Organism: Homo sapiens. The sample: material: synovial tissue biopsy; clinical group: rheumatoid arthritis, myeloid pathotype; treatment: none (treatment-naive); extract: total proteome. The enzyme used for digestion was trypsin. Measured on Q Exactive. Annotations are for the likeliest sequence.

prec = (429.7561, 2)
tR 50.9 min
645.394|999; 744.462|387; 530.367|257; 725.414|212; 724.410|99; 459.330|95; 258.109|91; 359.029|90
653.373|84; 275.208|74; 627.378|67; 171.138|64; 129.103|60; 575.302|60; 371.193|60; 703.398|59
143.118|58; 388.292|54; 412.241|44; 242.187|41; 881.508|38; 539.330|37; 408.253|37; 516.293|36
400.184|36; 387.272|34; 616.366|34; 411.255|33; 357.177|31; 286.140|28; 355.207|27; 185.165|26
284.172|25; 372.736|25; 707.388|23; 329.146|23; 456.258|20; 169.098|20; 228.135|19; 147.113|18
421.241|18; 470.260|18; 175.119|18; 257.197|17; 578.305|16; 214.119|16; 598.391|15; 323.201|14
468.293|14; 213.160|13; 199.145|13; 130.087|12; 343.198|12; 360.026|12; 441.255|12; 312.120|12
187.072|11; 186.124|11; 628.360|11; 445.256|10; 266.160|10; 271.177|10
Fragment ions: 147.11: y1 | 275.21: y2 | 388.29: y3 | 459.33: y4 | 530.37: y5 | 645.39: y6 | 323.20: y6^2 | 744.46: y7 | 372.74: y7^2 | 214.12: b2 | 329.15: b3 | 400.18: b4 | 129.10: y1-18 | 130.09: y1-17 | 257.20: y2-18 | 627.38: y6-18 | 186.12: a2 | 421.24: precursor-17^2 | 187.07: internal DA | 242.19: internal LK | 258.11: internal DAA | 286.14: internal VDA | 357.18: internal VDAA | 371.19: internal DAAL
Sequence: [Carbamyl]-AVDAALKK (moderate)
Observed mass: 857.498 Da